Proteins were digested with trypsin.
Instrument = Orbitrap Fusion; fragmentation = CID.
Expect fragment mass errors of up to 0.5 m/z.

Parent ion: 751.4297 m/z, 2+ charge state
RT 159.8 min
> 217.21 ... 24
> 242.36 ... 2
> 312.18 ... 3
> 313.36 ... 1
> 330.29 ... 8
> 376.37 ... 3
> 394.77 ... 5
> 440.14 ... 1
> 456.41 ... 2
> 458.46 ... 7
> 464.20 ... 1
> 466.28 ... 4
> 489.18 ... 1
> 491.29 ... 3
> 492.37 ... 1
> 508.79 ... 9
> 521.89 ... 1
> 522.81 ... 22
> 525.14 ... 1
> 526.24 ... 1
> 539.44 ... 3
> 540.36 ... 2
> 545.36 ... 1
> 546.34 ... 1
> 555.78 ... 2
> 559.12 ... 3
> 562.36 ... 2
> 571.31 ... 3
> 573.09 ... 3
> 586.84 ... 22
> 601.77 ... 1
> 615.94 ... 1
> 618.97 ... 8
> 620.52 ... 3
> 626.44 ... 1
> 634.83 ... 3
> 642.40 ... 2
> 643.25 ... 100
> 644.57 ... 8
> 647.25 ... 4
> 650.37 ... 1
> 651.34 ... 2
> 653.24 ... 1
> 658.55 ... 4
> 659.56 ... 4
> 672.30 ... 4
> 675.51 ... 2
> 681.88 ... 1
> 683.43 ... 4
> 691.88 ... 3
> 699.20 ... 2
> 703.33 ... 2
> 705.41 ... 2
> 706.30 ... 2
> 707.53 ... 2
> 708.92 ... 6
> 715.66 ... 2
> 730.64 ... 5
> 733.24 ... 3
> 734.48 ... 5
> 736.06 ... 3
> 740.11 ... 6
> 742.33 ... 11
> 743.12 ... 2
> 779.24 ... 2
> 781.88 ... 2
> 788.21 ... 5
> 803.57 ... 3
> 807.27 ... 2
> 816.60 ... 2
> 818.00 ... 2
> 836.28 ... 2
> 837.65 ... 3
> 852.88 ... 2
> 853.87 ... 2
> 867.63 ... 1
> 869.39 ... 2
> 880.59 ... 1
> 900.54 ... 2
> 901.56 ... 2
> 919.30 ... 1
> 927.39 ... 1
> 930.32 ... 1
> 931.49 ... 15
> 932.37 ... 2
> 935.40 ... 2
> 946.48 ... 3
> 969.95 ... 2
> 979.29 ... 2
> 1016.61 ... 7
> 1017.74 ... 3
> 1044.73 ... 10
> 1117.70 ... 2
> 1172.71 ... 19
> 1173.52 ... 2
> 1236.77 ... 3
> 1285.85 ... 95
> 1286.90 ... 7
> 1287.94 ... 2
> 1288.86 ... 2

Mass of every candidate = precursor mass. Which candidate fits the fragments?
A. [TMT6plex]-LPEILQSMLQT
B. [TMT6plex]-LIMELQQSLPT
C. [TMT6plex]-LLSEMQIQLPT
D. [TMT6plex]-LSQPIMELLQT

The answer is C. A count of matched b and y ions gives 3 for A, 6 for B, 12 for C and 1 for D.

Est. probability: 0.99
Matched peaks:
217.21 → y2
312.18 → y3-H2O
330.29 → y3
458.46 → y4
644.57 → a4
742.33 → p-H2O^2+
803.57 → b5
931.49 → b6
932.37 → b6 13C
1044.73 → b7
1172.71 → b8
1173.52 → b8 13C
1285.85 → b9
1286.90 → b9 13C